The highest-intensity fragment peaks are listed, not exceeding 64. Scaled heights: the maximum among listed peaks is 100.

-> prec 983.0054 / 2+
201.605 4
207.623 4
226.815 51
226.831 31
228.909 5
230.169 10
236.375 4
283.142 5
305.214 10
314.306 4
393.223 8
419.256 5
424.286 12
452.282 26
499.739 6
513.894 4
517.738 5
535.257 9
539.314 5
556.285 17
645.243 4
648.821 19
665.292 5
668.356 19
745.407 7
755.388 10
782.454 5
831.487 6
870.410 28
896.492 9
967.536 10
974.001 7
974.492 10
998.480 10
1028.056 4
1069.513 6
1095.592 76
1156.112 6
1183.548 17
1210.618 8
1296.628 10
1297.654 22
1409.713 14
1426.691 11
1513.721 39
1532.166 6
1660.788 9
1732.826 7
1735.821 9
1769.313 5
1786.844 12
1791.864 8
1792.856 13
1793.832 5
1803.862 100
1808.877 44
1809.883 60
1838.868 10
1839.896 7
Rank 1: (tmtpro)-FSESDQANILYFAR [0.75]; or (tmtpro)-FSESDQANLLYFAR [0.20]
Mass alone cannot separate the I and L versions.
Neutral mass: 1963.996 Da
Explained peaks (top candidate): [(1095.592, "y9"), (1513.721, "y13"), (870.410, "b5"), (452.282, "b1"), (1297.654, "y11"), (668.356, "b3"), (1183.548, "b8"), (556.285, "y4"), (1409.713, "b10"), (424.286, "a1"), (1426.691, "y12"), (998.480, "b6"), (305.214, "intact tag"), (974.492, "p-17^2"), (1296.628, "b9"), (755.388, "b4"), (967.536, "y8"), (896.492, "y7"), (393.223, "y3"), (1210.618, "y10"), (974.001, "p-18^2"), (1069.513, "b7"), (539.314, "b2"), (782.454, "y6")]

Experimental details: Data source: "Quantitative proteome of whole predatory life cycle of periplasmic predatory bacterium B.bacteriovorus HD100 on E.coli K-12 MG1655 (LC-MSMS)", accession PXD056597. The sample was sourced from Bdellovibrio bacteriovorus HD100. The peptides result from digestion with trypsin. The measurements were made on Orbitrap Fusion Lumos.